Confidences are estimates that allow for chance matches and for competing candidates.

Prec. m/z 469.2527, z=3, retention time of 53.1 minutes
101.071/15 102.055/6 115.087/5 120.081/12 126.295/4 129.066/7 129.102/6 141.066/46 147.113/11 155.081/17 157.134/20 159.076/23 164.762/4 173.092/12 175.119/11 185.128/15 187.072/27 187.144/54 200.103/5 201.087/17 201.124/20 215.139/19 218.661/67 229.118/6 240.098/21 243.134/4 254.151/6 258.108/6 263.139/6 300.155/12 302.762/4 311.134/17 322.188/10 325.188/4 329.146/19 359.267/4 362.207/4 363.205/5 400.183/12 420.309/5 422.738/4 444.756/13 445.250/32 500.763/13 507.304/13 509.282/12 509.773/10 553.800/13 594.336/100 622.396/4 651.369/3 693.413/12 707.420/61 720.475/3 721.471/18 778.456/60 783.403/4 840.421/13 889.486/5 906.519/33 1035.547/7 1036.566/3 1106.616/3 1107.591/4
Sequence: ADLAEQAISK(+57.02)FR
Match probability: 0.90
Modifications: carbamidomethylation on K10
Elemental formula: C61H100N18O20
Calculated mass: 1404.7361 Da
Share of listed intensity explained: 64%
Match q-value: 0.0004
Stretches of unproven order: A1-D2
Peak assignments: y(1) 175.119, y(2) 322.188, y(3) 507.304, y(3)²⁺ 254.151, y(4) 594.336, y(5) 707.420, y(6) 778.456, y(7) 906.519, y(8) 1035.547, y(9)²⁺ 553.800, b(2) 187.072, b(3) 300.155, y(7)-NH3 889.486, y(7)-H2O²⁺ 444.756, y(7)-NH3²⁺ 445.250, y(8)-H2O²⁺ 509.282, y(8)-NH3²⁺ 509.773, a(2) 159.076, internal LA-CO 157.134, internal AE-CO 173.092, internal LA 185.128, internal QA 200.103, internal AE 201.087, internal IS 201.124, internal DL 229.118, internal EQ-H2O 240.098, internal EQ 258.108, internal AEQ-H2O 311.134, internal AEQ 329.146, internal AEQA 400.183, imm(Q) 101.071, imm(E) 102.055, imm(F) 120.081

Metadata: Material from Drosophila melanogaster was analysed. The protease used was trypsin. Acquisition details: instrument Q Exactive HF, fragmentation HCD.